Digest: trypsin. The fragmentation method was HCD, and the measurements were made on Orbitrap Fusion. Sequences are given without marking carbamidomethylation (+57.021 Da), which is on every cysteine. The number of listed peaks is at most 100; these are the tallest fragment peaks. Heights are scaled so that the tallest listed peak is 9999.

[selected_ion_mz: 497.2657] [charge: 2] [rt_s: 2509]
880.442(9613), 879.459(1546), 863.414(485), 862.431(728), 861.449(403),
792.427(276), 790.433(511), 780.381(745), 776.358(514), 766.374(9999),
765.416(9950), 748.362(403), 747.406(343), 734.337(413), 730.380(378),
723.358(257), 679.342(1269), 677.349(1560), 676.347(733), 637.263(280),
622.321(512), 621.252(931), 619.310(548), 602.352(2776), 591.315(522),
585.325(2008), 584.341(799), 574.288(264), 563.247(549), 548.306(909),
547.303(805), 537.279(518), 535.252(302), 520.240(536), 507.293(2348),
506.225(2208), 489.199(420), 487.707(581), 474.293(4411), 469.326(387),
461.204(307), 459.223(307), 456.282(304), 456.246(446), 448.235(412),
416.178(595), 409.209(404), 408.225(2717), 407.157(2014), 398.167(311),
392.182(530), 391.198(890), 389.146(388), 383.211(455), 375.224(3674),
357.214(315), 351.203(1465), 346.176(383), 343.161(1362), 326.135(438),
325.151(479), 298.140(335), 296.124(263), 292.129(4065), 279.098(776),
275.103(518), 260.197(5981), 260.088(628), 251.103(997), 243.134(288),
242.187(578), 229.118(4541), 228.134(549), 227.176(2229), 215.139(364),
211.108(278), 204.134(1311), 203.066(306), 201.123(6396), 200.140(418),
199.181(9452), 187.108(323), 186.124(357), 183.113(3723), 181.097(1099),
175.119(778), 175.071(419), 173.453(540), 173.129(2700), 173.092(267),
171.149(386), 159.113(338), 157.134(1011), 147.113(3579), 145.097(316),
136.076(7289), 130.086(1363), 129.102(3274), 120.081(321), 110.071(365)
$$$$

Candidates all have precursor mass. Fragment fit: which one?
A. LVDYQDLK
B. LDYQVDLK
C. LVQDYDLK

B

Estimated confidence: near certain
Annotation:
147.113 y1+
260.197 y2+
375.224 y3+
474.293 y4+
602.352 y5+
765.416 y6+
383.211 y6++
880.442 y7+
229.118 b2+
392.182 b3+
520.240 b4+
619.310 b5+
734.337 b6+
129.102 y1-H2O+
130.086 y1-NH3+
242.187 y2-H2O+
357.214 y3-H2O+
456.282 y4-H2O+
584.341 y5-H2O+
585.325 y5-NH3+
747.406 y6-H2O+
862.431 y7-H2O+
863.414 y7-NH3+
211.108 b2-H2O+
201.123 a2+
591.315 a5+
200.140 int QV-CO
228.134 int QV
251.103 int DY-CO
279.098 int DY
292.129 int YQ
343.161 int QVD
391.198 int YQV
407.157 int DYQ
456.246 int QVDL
506.225 int DYQV
136.076 immonium Y